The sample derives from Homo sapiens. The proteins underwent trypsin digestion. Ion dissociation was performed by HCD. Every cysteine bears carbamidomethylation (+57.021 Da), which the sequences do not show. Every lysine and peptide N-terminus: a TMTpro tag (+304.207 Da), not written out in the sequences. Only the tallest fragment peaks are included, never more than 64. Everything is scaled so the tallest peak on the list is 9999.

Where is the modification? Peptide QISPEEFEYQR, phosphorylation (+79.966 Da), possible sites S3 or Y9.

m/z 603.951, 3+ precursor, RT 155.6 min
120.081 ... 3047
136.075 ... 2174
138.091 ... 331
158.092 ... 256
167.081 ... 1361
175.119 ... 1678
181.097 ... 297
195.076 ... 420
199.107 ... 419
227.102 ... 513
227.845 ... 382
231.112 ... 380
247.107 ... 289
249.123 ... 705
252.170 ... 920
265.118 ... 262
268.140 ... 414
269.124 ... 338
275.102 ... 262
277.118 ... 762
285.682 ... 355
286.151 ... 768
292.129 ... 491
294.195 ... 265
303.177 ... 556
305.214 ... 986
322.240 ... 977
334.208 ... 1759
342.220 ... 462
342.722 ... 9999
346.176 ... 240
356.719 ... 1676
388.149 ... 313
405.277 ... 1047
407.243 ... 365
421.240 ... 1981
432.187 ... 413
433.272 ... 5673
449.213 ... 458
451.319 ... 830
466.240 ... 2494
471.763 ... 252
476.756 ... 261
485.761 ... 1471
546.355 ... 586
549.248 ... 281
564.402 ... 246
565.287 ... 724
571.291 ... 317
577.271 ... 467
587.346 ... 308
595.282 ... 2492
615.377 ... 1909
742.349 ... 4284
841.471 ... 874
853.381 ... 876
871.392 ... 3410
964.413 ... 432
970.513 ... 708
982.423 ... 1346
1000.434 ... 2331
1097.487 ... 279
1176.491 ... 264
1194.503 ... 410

The modification is on S3: QIS[Phospho]PEEFEYQR. Placement on S3 fits y3 at 466.240, y5 at 742.349 and y6 at 871.392; placement on Y9 does not.

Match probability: 99%
Annotated peaks:
120.081 → immonium F
136.075 → immonium Y
158.092 → y1-NH3
175.119 → y1
199.107 → int. PE-CO
227.102 → int. PE
249.123 → int. EF-CO
277.118 → int. EF
286.151 → y2-NH3
292.129 → int. YQ
303.177 → y2
305.214 → intact tag
405.277 → a1
433.272 → b1
449.213 → y3-NH3
466.240 → y3
546.355 → b2
549.248 → y8++
571.291 → p-H3PO4+++
577.271 → y4-H2O
595.282 → y4
615.377 → b3-H3PO4
742.349 → y5
841.471 → b5-H3PO4
853.381 → y6-H2O
871.392 → y6
970.513 → b6-H3PO4
982.423 → y7-H2O
1000.434 → y7
1097.487 → y8